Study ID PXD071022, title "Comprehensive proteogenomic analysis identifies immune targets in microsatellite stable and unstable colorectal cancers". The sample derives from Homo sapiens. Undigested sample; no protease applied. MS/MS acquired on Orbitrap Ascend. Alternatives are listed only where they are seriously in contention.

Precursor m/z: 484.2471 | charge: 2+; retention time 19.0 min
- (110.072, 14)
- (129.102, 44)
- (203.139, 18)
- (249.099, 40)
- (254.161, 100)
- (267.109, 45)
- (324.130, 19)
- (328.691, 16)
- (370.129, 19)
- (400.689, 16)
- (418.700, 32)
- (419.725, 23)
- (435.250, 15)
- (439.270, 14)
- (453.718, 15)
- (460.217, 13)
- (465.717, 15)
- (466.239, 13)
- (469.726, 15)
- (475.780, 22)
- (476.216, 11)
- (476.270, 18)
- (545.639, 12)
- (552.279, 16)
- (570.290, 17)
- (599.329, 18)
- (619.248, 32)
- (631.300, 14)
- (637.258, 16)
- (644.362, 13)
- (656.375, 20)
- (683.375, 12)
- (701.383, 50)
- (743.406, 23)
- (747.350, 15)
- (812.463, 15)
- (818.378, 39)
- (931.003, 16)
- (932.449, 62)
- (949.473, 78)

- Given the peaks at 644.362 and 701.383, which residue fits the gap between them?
  The match is glycine (G): gap 57.021, residue mass 57.021.

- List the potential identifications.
  EHGPSEKAI
Match confidence: near certain, 99%
Close rivals: none close

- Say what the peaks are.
  y7+ = 701.383; b2+ = 267.109; b2-H2O+ = 249.099; b8-H2O+ = 818.378; b6-H2O+ = 619.248; b8++ = 418.700; y8++ = 419.725; b3+ = 324.130; y2+ = 203.139; b6+ = 637.258; b7-H2O+ = 747.350; Imm-H = 110.072; y6+ = 644.362; y7-H2O+ = 683.375